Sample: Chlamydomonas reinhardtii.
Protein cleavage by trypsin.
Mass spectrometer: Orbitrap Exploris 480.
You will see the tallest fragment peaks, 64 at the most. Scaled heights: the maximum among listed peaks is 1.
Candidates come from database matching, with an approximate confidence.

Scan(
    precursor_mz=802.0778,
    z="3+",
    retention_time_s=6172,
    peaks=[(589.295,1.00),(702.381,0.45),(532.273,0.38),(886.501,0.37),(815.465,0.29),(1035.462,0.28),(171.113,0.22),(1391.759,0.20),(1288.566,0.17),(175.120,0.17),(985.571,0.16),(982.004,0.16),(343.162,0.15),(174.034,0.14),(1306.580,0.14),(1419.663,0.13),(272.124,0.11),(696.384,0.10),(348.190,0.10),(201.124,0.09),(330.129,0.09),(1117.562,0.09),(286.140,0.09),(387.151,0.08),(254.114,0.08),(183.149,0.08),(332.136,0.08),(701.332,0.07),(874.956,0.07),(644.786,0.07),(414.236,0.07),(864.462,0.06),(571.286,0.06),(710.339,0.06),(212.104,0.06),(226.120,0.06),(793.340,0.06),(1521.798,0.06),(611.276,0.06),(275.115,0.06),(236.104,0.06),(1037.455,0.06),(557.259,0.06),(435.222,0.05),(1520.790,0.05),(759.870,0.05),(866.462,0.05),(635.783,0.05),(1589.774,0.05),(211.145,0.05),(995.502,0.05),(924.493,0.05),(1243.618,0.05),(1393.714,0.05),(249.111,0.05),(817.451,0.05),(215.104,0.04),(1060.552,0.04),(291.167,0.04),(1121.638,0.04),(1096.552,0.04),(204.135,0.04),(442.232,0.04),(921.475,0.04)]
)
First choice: AVDGVDVDIEPSSIVALLGPSGSGK, carrying a sodium ion in place of a proton (+21.982 Da) at an undetermined site - strong, 90%
Labelled peaks: {"171.113": "b2+", "201.124": "int SI", "204.135": "y2+", "215.104": "int VD", "272.124": "int VDG", "286.140": "b3+", "291.167": "y3+", "330.129": "int DVD", "343.162": "b4+", "348.190": "y4+", "387.151": "int DGVD", "414.236": "a5+", "435.222": "y5+", "442.232": "b5+", "532.273": "y6+", "557.259": "b6+", "571.286": "y7-H2O+", "589.295": "y7+", "702.381": "y8+", "815.465": "y9+", "817.451": "y17++", "874.956": "y18++", "886.501": "y10+", "924.493": "y19++", "982.004": "y20++", "985.571": "y11+", "1035.462": "b10+", "1117.562": "y23++", "1288.566": "b13-H2O+", "1306.580": "b13+", "1419.663": "b14+", "1520.790": "y16+", "1521.798": "y16+ M+1", "1589.774": "b16+"}